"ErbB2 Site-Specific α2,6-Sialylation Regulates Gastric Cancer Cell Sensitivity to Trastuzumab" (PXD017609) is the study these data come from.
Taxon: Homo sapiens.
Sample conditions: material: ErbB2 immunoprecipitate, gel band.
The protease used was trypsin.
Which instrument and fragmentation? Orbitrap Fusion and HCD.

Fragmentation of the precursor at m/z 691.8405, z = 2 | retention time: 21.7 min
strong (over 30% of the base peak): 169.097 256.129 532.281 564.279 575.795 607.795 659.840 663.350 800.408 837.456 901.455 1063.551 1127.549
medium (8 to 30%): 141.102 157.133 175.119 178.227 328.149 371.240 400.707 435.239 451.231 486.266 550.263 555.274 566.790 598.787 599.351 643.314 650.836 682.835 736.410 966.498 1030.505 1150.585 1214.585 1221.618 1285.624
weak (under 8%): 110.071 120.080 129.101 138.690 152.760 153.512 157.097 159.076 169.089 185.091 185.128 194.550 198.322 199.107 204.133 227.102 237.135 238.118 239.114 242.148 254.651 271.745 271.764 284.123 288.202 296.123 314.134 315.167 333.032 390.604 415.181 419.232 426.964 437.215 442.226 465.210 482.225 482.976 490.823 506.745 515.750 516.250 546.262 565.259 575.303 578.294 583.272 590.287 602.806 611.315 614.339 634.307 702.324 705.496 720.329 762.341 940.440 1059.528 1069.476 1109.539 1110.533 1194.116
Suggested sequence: PASPETHLDM(ox)LR (0.99)
Modified residues: oxidation on M10; Formula: C58H95N17O20S; Precursor mass error: +0.3 ppm; Share of listed intensity explained: 90%; Bonds covered: 11 of 11; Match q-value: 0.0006; From protein: Receptor tyrosine-protein kinase erbB-2 (ERBB2, P04626); Location: 36-47; Taxon: Homo sapiens; Measured neutral mass: 1381.666 Da; Stretches of unproven order: none
Labelled peaks: 175.119 [y1] | 288.202 [y2] | 435.239 [y3] | 550.263 [y4] | 663.350 [y5] | 800.408 [y6] | 400.707 [y6 2+] | 901.455 [y7] | 451.231 [y7 2+] | 1030.505 [y8] | 515.750 [y8 2+] | 1127.549 [y9] | 564.279 [y9 2+] | 1214.585 [y10] | 607.795 [y10 2+] | 1285.624 [y11] | 643.314 [y11 2+] | 169.097 [b2] | 256.129 [b3] | 482.225 [b5] | 583.272 [b6] | 720.329 [b7] | 371.240 [y3-CH4SO] | 486.266 [y4-CH4SO] | 599.351 [y5-CH4SO] | 736.410 [y6-CH4SO] | 837.456 [y7-CH4SO] | 419.232 [y7-CH4SO 2+] | 442.226 [y7-H2O 2+] | 966.498 [y8-CH4SO] | 506.745 [y8-H2O 2+] | 1063.551 [y9-CH4SO] | 1109.539 [y9-H2O] | 1110.533 [y9-NH3] | 532.281 [y9-CH4SO 2+] | 555.274 [y9-H2O 2+] | 1150.585 [y10-CH4SO] | 575.795 [y10-CH4SO 2+] | 598.787 [y10-H2O 2+] | 1221.618 [y11-CH4SO] | 611.315 [y11-CH4SO 2+] | 634.307 [y11-H2O 2+] | 238.118 [b3-H2O] | 565.259 [b6-H2O] | 702.324 [b7-H2O] | 141.102 [a2] | 659.840 [prec-CH4SO 2+] | 682.835 [prec-H2O 2+] | 157.097 [int. SP-CO] | 159.076 [int. AS] | 185.091 [int. SP] | 199.107 [int. PE-CO] | 227.102 [int. PE] | 239.114 [int. TH] | 296.123 [int. SPE-H2O] | 314.134 [int. SPE] | 328.149 [int. PET] | 415.181 [int. SPET] | 465.210 [int. PETH] | 578.294 [int. PETHL] | 110.071 [imm. H] | 516.250 [y8 2+ isotope]